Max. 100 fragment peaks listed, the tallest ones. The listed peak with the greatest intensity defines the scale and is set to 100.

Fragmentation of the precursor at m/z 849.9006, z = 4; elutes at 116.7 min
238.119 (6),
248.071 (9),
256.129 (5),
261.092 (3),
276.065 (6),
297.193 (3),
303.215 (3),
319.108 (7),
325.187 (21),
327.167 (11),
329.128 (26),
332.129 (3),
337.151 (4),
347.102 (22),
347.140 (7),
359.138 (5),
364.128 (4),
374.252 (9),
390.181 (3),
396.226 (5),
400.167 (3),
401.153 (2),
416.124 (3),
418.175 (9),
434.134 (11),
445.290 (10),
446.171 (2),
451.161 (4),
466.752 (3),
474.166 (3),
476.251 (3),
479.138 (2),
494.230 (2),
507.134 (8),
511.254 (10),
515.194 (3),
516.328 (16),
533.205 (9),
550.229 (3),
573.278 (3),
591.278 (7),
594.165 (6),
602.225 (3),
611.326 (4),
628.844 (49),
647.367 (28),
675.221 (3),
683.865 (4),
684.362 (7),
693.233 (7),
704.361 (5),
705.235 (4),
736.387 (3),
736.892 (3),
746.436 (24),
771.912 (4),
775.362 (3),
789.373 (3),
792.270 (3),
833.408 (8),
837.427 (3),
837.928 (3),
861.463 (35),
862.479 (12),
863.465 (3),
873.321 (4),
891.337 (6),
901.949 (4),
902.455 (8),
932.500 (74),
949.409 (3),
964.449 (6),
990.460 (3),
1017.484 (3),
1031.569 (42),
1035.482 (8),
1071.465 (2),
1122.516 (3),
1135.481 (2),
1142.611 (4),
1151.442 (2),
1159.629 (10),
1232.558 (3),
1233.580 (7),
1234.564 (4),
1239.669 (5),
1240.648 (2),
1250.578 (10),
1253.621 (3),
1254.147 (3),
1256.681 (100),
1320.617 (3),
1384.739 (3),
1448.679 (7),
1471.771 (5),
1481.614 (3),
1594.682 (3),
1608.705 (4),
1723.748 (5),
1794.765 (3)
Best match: VSC[+57.0215]ADC[+57.0215]PTPYSKDIEMASQPQVADVMAAAKR
Probability correct: 99%
Modifications: carbamidomethylation on C3 and carbamidomethylation on C6 | Formula: C141H230N40O49S4 | Calculated mass: 3395.5618 Da | Share of listed intensity explained: 80% | Cleavages seen: 23 of 30 | From protein: Pyruvate dehydrogenase E1 component subunit beta (LtaPh_2518000, A0A640KP99) | Location: 317-347 | Protein's organism: Leishmania tarentolae | Observed mass: 3395.573 Da | Residues whose order the peaks leave open: V1-C3, P7-T8, P9-Y10, S11-D13, K30-R31
Annotation: y2 +KR (303.215), y3 +A (374.252), y4 +A (445.290), y5 +A (516.328), y6 +M (647.367), y7 +V (746.436), y8 +D (861.463), y9 +A (932.500), y9++ (466.752), y10 +V (1031.569), y11 +Q (1159.629), y12 +P (1256.681), y12++ (628.844), y13 +Q (1384.739), y14 +S (1471.771), y14++ (736.387), y15++ +A (771.912), y16++ +M (837.427), y17++ +E (901.949), y23++ (1253.621), y28+++ (1017.484), b3 +VSC[+57.0215] (347.140), b4 +A (418.175), b5 +D (533.205), b6 +C[+57.0215] (693.233), b8 +PT (891.337), b10 +PY (1151.442), b13 +SKD (1481.614), b14 +I (1594.682), b15 +E (1723.748), y11-NH3 (1142.611), y12-NH3 (1239.669), y13-H2O++ (683.865), y13-NH3++ (684.362), b3-H2O (329.128), b4-H2O (400.167), b5-H2O (515.194), b6-H2O (675.221), b8-H2O (873.321), a4 (390.181), int SC[+57.0215] (248.071), int EM (261.092), int DC[+57.0215] (276.065), int SC[+57.0215]A (319.108), int PQV (325.187), int EMA (332.129), int C[+57.0215]AD (347.102), int C[+57.0215]PT (359.138), int PQVA (396.226), int SC[+57.0215]AD (434.134), int DC[+57.0215]PT (474.166), int PYSK (476.251), int C[+57.0215]ADC[+57.0215] (507.134), int PQVAD (511.254), int PYSKD (591.278), int PYSKDI (704.361), y14++ isotope (736.892), y16++ isotope (837.928), y17++ isotope (902.455)

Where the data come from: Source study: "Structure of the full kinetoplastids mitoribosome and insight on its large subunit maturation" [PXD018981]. Organisms in this study: Leishmania tarentolae and Trypanosoma cruzi cruzi. Protease used: trypsin. The instrument used was Q Exactive.